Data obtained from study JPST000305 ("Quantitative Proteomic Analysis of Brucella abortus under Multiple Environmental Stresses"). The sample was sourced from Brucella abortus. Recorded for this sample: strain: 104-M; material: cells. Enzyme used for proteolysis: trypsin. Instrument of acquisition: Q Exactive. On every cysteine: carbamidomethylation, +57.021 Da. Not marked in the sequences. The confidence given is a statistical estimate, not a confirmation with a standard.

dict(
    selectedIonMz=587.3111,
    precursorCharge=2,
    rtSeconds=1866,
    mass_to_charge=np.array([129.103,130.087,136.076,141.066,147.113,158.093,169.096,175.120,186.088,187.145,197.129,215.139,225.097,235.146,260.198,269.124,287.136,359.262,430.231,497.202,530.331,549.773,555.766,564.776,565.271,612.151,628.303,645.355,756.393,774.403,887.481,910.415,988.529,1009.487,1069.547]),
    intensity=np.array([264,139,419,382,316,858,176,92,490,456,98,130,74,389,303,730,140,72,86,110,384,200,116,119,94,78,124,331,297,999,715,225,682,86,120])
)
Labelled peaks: y1-H2O = 129.103, y1-NH3 = 130.087, y1 = 147.113, a2 = 158.093, b2 = 186.088, internal-TI-CO = 187.145, internal-TI-H2O = 197.129, internal-TI = 215.139, y2 = 260.198, b3-H2O = 269.124, b3 = 287.136, y3 = 359.262, y5 = 530.331, y6 = 645.355, y7-H2O = 756.393, y7 = 774.403, y8 = 887.481, y9 = 988.529, b10-H2O = 1009.487
Best hit: NATIEDGNVIK
Match probability: 0.99
Lower-ranked matches: none
PTMs: none | Elemental formula: C49H84N14O19 | Calculated monoisotopic mass: 1172.6037 Da | Matched intensity: 73% | Bonds covered: 8 of 10 | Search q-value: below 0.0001 | Source protein: Dehydratase, IlvD/Edd family (BruAb2_0293, Q579F7) | Taxon: Brucella abortus | Order not shown by the fragments: N1-A2, G7-N8